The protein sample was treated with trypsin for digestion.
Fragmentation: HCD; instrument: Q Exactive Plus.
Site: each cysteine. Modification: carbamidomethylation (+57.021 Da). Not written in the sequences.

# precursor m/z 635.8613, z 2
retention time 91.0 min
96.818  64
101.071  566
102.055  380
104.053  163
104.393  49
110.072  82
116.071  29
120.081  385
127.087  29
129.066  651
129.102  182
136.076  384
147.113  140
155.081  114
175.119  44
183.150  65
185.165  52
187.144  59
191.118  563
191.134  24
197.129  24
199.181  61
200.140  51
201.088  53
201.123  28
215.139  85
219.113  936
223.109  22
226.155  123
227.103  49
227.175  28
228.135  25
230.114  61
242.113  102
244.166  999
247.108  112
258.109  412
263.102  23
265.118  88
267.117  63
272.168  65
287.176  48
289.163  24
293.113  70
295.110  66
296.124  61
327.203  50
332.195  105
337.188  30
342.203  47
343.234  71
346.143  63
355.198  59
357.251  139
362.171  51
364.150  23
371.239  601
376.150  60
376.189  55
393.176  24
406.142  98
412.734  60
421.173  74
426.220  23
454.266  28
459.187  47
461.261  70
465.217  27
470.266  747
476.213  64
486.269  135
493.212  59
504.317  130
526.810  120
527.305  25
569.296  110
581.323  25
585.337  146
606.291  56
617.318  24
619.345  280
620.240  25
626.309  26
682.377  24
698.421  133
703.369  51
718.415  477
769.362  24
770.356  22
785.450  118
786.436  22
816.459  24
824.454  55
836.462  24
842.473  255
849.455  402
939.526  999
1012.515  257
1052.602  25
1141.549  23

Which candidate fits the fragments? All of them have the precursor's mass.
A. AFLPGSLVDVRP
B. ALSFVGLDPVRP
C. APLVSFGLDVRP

AFLPGSLVDVRP, choice A. The counts of b and y ions that match are 14 for A, 3 for B and 5 for C.

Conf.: high, 99%
Peak annotations: 116.071 -> y1, 120.081 -> F immonium, 191.118 -> a2, 219.113 -> b2, 242.113 -> int. PGS, 272.168 -> y2, 332.195 -> b3, 355.198 -> int. LPGS, 371.239 -> y3, 412.734 -> y8-H2O²⁺, 454.266 -> int. PGSLV, 461.261 -> y9-H2O²⁺, 470.266 -> y9²⁺, 486.269 -> b5, 526.810 -> y10²⁺, 569.296 -> int. PGSLVD, 585.337 -> y5, 698.421 -> y6, 785.450 -> b8, 824.454 -> y8-H2O, 842.473 -> y8, 939.526 -> y9, 1052.602 -> y10